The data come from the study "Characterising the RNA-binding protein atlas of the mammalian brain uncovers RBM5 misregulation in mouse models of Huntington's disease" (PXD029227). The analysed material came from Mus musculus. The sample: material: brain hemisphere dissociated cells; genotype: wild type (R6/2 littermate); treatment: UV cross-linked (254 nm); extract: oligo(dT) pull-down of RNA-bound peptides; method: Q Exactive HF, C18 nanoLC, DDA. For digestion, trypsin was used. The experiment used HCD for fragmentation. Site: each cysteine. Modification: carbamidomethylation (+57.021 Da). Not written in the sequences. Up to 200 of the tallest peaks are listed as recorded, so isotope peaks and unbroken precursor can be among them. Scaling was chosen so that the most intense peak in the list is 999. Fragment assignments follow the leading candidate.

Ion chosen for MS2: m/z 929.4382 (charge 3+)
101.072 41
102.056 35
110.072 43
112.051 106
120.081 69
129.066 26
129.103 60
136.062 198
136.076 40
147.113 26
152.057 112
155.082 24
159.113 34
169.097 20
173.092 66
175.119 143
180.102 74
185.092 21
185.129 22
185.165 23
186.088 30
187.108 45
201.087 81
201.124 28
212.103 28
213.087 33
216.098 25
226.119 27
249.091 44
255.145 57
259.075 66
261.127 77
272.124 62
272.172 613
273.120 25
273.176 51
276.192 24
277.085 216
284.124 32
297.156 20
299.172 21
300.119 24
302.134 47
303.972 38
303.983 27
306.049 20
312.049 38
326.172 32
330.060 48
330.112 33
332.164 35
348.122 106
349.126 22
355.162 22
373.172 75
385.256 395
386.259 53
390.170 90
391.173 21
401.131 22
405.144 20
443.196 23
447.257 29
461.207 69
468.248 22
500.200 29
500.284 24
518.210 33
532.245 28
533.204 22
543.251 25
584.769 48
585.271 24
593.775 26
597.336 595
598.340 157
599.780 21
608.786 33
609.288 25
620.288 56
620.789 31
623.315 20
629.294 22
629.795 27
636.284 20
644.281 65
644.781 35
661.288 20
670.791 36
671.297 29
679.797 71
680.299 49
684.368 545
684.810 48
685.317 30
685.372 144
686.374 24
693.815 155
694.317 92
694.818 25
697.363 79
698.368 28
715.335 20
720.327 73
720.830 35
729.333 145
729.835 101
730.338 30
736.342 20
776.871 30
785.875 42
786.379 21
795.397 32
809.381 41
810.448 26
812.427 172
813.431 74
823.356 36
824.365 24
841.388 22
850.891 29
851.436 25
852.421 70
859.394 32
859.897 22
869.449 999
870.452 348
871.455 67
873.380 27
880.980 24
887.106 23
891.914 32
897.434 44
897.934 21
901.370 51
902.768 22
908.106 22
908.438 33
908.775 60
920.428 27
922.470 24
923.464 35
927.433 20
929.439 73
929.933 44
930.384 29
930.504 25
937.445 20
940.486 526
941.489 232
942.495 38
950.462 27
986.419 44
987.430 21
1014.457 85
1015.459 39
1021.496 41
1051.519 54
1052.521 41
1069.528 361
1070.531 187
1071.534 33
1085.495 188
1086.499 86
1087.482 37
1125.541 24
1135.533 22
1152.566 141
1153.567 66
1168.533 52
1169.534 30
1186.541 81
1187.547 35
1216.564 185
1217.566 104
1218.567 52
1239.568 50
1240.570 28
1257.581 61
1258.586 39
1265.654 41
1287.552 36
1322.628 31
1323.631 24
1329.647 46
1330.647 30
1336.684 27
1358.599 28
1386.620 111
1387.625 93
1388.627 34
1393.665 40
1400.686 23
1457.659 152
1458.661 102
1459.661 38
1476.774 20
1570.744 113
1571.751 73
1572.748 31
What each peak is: [(101.072, "Imm-Q"), (102.056, "Imm-E"), (110.072, "Imm-H"), (129.066, "AG internal"), (155.082, "AT-18 internal"), (159.113, "a2"), (169.097, "b2-18"), (173.092, "AT internal"), (175.119, "y1"), (185.092, "SP internal"), (185.129, "LA internal"), (186.088, "GQ internal"), (187.108, "b2"), (201.087, "AE internal"), (201.124, "TV internal"), (213.087, "PD internal"), (216.098, "QS internal"), (249.091, "M[+15.9949]E-28 internal"), (255.145, "y2-17"), (259.075, "M[+15.9949]E-18 internal"), (261.127, "LM[+15.9949] internal"), (272.124, "AEA internal"), (272.172, "y2"), (273.120, "GQS internal"), (273.176, "y2 isotope"), (277.085, "M[+15.9949]E internal"), (284.124, "b3-18"), (299.172, "y5(2+)"), (300.119, "SPD internal"), (302.134, "b3"), (326.172, "PDL internal"), (330.112, "M[+15.9949]EA-18 internal"), (332.164, "ALM[+15.9949] internal"), (348.122, "M[+15.9949]EA internal"), (349.126, "M[+15.9949]EA internal isotope"), (373.172, "ATAE internal"), (385.256, "y3"), (386.259, "y3 isotope"), (390.170, "LM[+15.9949]E internal"), (391.173, "LM[+15.9949]E internal isotope"), (405.144, "M[+15.9949]EAG internal"), (461.207, "EALM[+15.9949] internal"), (500.200, "b5-18"), (500.284, "y4"), (518.210, "b5"), (543.251, "b10(2+)"), (584.769, "b11-18(2+)"), (585.271, "b11-18(2+) isotope"), (593.775, "b11(2+)"), (597.336, "y5"), (598.340, "y5 isotope"), (599.780, "y11-18(2+)"), (608.786, "y11(2+)"), (609.288, "y11(2+) isotope"), (620.288, "b12-18(2+)"), (620.789, "b12-18(2+) isotope"), (629.294, "b12(2+)"), (629.795, "b12(2+) isotope"), (684.368, "y6"), (684.810, "b13-18(2+)"), (685.317, "b13-18(2+) isotope"), (685.372, "y6 isotope"), (686.374, "y6 2nd isotope"), (693.815, "b13(2+)"), (694.317, "b13(2+) isotope"), (694.818, "b13(2+) 2nd isotope"), (720.327, "b14-18(2+)"), (720.830, "b14-18(2+) isotope"), (729.333, "b14(2+)"), (729.835, "b14(2+) isotope"), (730.338, "b14(2+) 2nd isotope"), (776.871, "b15-18(2+)"), (785.875, "b15(2+)"), (786.379, "b15(2+) isotope"), (795.397, "y7-17"), (812.427, "y7"), (813.431, "y7 isotope"), (851.436, "y8-18"), (852.421, "y8-17"), (859.394, "b16(2+)"), (859.897, "b16(2+) isotope"), (869.449, "y8"), (870.452, "y8 isotope"), (871.455, "y8 2nd isotope"), (873.380, "a8"), (901.370, "b8"), (908.106, "precursor-64(3+)"), (908.438, "precursor-64(3+) isotope"), (908.775, "precursor-64(3+) 2nd isotope"), (922.470, "y9-18"), (923.464, "y9-17"), (929.439, "precursor(3+)"), (940.486, "y9"), (941.489, "y9 isotope"), (942.495, "y9 2nd isotope"), (950.462, "b9-64"), (1014.457, "b9"), (1015.459, "b9 isotope"), (1021.496, "b10-64"), (1051.519, "y10-18"), (1052.521, "y10-18 isotope"), (1069.528, "y10"), (1070.531, "y10 isotope"), (1071.534, "y10 2nd isotope"), (1085.495, "b10"), (1086.499, "b10 isotope"), (1152.566, "y11-64"), (1153.567, "y11-64 isotope"), (1168.533, "b11-18"), (1169.534, "b11-18 isotope"), (1186.541, "b11"), (1187.547, "b11 isotope"), (1216.564, "y11"), (1217.566, "y11 isotope"), (1218.567, "y11 2nd isotope"), (1239.568, "b12-18"), (1240.570, "b12-18 isotope"), (1257.581, "b12"), (1258.586, "b12 isotope"), (1265.654, "y12-64"), (1322.628, "b13-64"), (1323.631, "b13-64 isotope"), (1329.647, "y12"), (1330.647, "y12 isotope"), (1336.684, "y13-64"), (1386.620, "b13"), (1387.625, "b13 isotope"), (1388.627, "b13 2nd isotope"), (1393.665, "b14-64"), (1400.686, "y13"), (1457.659, "b14"), (1458.661, "b14 isotope"), (1459.661, "b14 2nd isotope"), (1570.744, "b15"), (1571.751, "b15 isotope"), (1572.748, "b15 2nd isotope")]
Putative peptide: VSDDTVM[+15.9949]HLATAEALM[+15.9949]EAGQSPDLPR
Match confidence: 99%
Modified residues: oxidation on M7 and oxidation on M16; Chemical formula: C115H188N32O44S2; Share of listed intensity explained: 83%; Backbone bonds with an ion: 21 of 25; Protein: ADP-ribosylhydrolase ARH1 (Adprh, P54923); Protein's organism: Mus musculus